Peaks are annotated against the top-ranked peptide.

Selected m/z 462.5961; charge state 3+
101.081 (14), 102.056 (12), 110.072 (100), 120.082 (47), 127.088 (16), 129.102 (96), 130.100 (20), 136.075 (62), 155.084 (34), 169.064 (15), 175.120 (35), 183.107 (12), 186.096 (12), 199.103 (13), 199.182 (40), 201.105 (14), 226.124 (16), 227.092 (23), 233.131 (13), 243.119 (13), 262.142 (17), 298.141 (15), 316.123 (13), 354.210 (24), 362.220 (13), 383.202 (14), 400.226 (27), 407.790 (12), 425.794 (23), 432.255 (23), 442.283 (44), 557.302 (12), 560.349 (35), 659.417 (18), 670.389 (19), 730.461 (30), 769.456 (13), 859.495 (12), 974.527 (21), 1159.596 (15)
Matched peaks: 175.120 -> y1, 199.182 -> a2, 432.255 -> y4, 560.349 -> y5, 659.417 -> y6, 730.461 -> y7, 859.495 -> y8, 974.527 -> y9, 1159.596 -> y11
Leading candidate: IIGQDEAVKAVSR
Certainty: near certain, 99%
Modifications: none; Elemental formula: C59H104N18O20; Theoretical neutral mass: 1384.7674 Da; Mass error: -0.7 ppm; Intensity explained: 23%; Backbone bonds with an ion: 8 of 12; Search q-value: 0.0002; Source protein: ATPases with chaperone activity, ATP-binding subunit (Cgl2678, Q8NMA0); Position in protein: 537-549; Protein's organism: Corynebacterium glutamicum; Measured neutral mass: 1384.766 Da; Order taken from the database: G3-Q4, A10-S12

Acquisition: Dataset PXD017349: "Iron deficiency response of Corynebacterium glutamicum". Species: Corynebacterium glutamicum ATCC 13032. Sample details: strain: ATCC 13032; genotype: wild type; material: cells; medium: glucose minimal medium; time: late exponential phase; treatment: regular iron; dose: 36 µM iron. Peptides were produced with trypsin as the protease. What were the spectra measured on? TripleTOF 6600.